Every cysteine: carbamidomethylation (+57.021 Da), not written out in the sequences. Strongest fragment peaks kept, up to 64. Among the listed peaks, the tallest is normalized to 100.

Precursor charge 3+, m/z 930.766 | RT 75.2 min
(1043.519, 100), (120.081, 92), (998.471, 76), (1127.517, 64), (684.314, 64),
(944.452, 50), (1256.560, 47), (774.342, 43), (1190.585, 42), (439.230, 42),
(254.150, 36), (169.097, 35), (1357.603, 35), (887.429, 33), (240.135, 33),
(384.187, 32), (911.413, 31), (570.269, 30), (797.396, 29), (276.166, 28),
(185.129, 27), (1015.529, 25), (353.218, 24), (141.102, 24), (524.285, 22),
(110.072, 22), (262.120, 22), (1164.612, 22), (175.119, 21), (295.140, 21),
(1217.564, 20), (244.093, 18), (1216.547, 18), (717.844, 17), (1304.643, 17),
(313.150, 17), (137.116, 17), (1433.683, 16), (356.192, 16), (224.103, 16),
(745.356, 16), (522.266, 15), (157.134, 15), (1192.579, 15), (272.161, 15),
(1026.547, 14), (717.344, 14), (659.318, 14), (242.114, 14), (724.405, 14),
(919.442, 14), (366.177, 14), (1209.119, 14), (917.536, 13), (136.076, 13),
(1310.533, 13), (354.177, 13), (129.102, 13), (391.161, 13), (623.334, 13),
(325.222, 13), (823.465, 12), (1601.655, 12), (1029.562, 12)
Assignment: MRELEDLGVFNETEESNLNMYTR (confidence 99%)
Modified residues: none
Elemental formula: C117H184N32O43S2
Monoisotopic mass: 2789.2636 Da
Measured neutral mass: 2789.276 Da
Order taken from the database: M1-E5, S16-N17
Peak identities: b9+ at 1043.519, immonium F at 120.081, y8+ at 998.471, y9+ at 1127.517, y5+ at 684.314, b8+ at 944.452, y10+ at 1256.560, b6+ at 774.342, b10+ at 1190.585, y3+ at 439.230, y11+ at 1357.603, b7+ at 887.429, y4+ at 570.269, y6+ at 797.396, y2+ at 276.166, a9+ at 1015.529, internal FN at 262.120, y1+ at 175.119, internal NE at 244.093, b12++ isotope at 717.844, b11+ at 1304.643, b12+ at 1433.683, b9++ at 522.266, b12++ at 717.344, b5+ at 659.318, immonium Y at 136.076, internal FNE at 391.161

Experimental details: Sample from Homo sapiens. Experimental condition: extract: whole proteome; method: triplex SILAC (light/medium/heavy), basic reversed-phase fractionation, Q Exactive; silac mix: light DMSO, medium lenalidomide 1 uM, heavy lenalidomide 10 uM; fraction: 03. The digest was prepared with trypsin. Fragment ions were generated by HCD.